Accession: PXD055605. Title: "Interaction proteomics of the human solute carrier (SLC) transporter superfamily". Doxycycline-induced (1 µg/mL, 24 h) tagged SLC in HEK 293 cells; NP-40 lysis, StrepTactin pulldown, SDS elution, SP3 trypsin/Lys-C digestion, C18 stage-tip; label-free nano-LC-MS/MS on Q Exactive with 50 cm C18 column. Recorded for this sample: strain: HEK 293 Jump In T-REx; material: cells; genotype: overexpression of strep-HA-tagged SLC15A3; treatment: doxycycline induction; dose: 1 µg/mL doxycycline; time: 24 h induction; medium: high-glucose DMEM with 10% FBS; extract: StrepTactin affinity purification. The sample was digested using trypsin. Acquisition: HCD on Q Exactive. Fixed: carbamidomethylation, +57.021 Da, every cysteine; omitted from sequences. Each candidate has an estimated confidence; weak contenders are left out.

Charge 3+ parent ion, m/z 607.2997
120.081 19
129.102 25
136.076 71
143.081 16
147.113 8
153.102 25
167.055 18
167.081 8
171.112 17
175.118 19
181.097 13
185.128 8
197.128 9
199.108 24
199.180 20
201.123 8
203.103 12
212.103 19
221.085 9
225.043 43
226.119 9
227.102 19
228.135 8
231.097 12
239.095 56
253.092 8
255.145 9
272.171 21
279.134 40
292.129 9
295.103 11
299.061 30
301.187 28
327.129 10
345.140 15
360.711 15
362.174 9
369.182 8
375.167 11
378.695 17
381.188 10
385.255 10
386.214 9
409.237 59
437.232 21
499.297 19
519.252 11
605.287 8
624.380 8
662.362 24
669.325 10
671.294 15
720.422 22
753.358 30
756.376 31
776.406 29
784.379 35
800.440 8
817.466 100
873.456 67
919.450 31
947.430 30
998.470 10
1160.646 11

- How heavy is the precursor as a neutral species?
  1818.877 Da [(m/z − 1.00728) × 3].

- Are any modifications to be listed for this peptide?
  None to report.

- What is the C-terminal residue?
  Arginine (R).

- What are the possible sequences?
  1. MDRPNGLYPNYLNPR: 99%

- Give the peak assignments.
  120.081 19 ?
129.102 25 ?
136.076 71 immonium Y
143.081 16 ?
147.113 8 ?
153.102 25 ?
167.055 18 ?
167.081 8 ?
171.112 17 ?
175.118 19 y1
181.097 13 ?
185.128 8 ?
197.128 9 ?
199.108 24 ?
199.180 20 ?
201.123 8 ?
203.103 12 ?
212.103 19 ?
221.085 9 ?
225.043 43 ?
226.119 9 ?
227.102 19 ?
228.135 8 ?
231.097 12 ?
239.095 56 ?
253.092 8 ?
255.145 9 y2-NH3
272.171 21 y2
279.134 40 ?
292.129 9 ?
295.103 11 ?
299.061 30 ?
301.187 28 ?
327.129 10 ?
345.140 15 ?
360.711 15 ?
362.174 9 ?
369.182 8 ?
375.167 11 int(YPN)
378.695 17 ?
381.188 10 ?
385.255 10 ?
386.214 9 y3
409.237 59 ?
437.232 21 y7^2
499.297 19 y4
519.252 11 ?
605.287 8 ?
624.380 8 ?
662.362 24 y5
669.325 10 ?
671.294 15 b6
720.422 22 ?
753.358 30 ?
756.376 31 a7
776.406 29 y6
784.379 35 b7
800.440 8 ?
817.466 100 ?
873.456 67 y7
919.450 31 a8
947.430 30 b8
998.470 10 ?
1160.646 11 ?
Another precursor seems to contribute: AASDIAMTELPPTHPIR/3 at m/z 607.32, with 143.081 is b2, 345.140 is b4, 385.255 is y3, 817.466 is y7, 1160.646 is y10